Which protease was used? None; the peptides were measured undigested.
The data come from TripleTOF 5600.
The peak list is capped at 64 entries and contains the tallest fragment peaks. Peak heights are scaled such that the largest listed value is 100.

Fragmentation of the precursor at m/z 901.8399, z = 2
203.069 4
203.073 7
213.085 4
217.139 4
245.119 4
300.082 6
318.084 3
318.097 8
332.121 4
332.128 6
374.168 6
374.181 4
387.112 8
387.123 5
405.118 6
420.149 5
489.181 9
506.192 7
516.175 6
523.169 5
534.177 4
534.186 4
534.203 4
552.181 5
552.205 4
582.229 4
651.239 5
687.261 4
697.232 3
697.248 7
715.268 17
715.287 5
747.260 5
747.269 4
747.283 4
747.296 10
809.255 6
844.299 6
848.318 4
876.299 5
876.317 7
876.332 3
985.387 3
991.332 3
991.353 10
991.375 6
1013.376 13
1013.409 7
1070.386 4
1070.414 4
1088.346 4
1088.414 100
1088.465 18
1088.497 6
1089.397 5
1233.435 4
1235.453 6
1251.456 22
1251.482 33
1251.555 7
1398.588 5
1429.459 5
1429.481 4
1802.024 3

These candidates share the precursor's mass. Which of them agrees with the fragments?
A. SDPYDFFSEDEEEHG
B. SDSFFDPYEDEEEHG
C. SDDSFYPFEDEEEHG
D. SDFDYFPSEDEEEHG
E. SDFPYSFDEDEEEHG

It is C, SDDSFYPFEDEEEHG. Number of matched b and y ions: 3 for A, 3 for B, 8 for C, 3 for D and 3 for E.

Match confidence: firm, 99%
Annotation: b9 (1088.414); y10 (1251.482); b6 (715.268); y8 (991.353); b4-H2O (387.112); b3 (318.097); b6-H2O (697.248); b4 (405.118); b3-H2O (300.082); y7 (844.299); int. PFEDEE (747.283); b2 (203.069); a6 (687.261); b5-H2O (534.186); b9-H2O (1070.414)